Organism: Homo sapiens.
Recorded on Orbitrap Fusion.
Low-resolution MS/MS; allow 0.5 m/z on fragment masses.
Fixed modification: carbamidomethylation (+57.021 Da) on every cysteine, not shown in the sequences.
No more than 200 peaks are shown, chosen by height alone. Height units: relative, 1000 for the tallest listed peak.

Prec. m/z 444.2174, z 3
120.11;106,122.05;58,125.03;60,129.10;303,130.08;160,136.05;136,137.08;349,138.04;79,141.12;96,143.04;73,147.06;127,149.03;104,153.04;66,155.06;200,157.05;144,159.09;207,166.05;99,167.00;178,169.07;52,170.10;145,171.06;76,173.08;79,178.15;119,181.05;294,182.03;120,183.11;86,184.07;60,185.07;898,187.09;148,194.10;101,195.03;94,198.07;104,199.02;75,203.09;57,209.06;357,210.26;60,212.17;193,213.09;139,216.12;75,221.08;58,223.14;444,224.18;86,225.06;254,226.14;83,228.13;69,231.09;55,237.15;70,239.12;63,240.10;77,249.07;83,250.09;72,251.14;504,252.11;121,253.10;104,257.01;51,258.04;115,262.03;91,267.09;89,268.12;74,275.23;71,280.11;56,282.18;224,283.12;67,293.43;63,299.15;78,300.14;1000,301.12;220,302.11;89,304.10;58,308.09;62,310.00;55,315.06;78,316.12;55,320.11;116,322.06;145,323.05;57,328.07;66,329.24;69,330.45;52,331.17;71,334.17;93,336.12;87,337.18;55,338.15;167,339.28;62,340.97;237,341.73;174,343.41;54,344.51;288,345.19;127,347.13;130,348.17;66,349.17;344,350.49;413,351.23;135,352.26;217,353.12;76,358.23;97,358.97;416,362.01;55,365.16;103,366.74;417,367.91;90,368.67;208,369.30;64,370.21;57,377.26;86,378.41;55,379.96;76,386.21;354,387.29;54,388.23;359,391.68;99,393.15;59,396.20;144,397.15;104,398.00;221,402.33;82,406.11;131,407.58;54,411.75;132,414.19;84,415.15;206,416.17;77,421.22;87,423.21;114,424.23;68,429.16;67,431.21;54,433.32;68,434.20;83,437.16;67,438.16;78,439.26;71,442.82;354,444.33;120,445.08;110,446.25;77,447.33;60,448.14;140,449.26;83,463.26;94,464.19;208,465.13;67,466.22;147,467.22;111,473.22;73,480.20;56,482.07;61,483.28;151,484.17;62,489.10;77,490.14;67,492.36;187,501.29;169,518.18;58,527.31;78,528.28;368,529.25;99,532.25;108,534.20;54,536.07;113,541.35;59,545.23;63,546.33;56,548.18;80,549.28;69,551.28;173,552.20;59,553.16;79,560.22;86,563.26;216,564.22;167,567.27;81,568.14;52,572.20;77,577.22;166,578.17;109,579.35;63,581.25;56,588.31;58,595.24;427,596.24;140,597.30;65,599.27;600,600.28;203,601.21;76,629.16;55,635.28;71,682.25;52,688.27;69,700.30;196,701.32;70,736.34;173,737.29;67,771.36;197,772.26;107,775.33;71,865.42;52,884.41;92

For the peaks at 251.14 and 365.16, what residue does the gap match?
The gap amounts to 114.02; the matching residue is asparagine (N) at residue mass 114.04.

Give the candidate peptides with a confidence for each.
HLNTEHALDDR[+10.0083] (99%)

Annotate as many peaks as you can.
300.14 y2
185.07 y1
599.27 y5
251.14 b2
223.14 a2
595.24 b5
366.74 b6 2+
528.28 y4
368.67 y6 2+
415.15 y3
600.28 y5 isotope
736.34 y6
466.22 b4
596.24 b5 isotope
347.13 b3-H2O
365.16 b3
529.25 y4 isotope
402.33 b7 2+
416.17 y3 isotope
737.29 y6 isotope
865.42 y7

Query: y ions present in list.
y1, y2, y3, y4, y5, y6 and y7.

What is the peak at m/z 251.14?
That peak, m/z 251.14, is b2: the first 2 residues (HL), charge 1+.

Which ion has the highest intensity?
The peak at m/z 300.14 is y2: the last 2 residues (DR), charge 1+.